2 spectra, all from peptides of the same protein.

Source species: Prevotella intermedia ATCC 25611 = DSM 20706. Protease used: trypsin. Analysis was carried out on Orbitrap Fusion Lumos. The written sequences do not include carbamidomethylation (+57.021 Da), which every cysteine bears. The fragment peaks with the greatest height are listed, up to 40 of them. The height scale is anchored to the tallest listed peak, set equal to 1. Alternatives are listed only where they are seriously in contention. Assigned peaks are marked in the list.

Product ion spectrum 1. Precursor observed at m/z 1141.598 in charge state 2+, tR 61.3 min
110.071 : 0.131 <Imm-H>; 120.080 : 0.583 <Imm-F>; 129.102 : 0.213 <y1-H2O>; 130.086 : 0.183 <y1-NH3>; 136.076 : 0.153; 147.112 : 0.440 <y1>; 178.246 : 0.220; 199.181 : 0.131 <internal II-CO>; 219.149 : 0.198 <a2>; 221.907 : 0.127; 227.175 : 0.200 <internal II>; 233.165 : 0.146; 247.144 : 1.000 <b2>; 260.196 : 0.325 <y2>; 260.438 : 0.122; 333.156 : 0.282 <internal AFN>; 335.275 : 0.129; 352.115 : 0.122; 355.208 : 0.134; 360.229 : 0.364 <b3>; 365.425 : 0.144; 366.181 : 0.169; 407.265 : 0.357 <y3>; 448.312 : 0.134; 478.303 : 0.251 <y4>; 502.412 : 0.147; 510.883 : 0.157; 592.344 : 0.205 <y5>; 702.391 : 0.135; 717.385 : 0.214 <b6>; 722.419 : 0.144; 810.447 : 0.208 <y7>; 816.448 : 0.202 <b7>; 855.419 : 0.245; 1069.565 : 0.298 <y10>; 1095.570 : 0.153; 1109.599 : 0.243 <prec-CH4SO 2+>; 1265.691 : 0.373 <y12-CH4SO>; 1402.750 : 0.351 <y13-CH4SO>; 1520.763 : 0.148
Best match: VFIIDEVHM[Oxidation]LSTAAFNAFLK
Confidence: 0.99
Could also be: none

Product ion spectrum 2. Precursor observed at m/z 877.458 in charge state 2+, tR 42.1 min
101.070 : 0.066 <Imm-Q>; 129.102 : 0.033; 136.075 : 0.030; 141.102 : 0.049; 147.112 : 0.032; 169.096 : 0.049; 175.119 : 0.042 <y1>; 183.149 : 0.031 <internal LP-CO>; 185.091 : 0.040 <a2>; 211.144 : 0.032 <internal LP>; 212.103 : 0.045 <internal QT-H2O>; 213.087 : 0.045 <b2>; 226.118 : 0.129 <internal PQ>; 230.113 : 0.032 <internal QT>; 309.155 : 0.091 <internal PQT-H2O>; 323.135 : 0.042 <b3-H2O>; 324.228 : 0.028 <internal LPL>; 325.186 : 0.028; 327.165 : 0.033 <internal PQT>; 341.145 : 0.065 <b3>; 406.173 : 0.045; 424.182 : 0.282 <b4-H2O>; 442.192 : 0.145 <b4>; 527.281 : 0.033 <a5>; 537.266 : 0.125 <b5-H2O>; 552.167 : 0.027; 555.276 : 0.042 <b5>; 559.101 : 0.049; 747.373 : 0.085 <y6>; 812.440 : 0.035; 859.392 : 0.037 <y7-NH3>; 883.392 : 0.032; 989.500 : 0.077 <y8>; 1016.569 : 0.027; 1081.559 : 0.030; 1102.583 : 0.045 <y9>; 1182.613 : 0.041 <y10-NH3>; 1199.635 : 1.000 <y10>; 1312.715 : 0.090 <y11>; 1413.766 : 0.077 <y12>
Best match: DPQTLPLLETSQQQR
Confidence: 0.99
Could also be: none

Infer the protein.
DNA polymerase III subunit gamma/tau (dnaX, A0A2M8TRD9).

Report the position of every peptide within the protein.
VFIIDEVHMLSTAAFNAFLK (124-143), DPQTLPLLETSQQQR (299-313).

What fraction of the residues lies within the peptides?
The protein has 594 residues and they cover 35 of them (6%).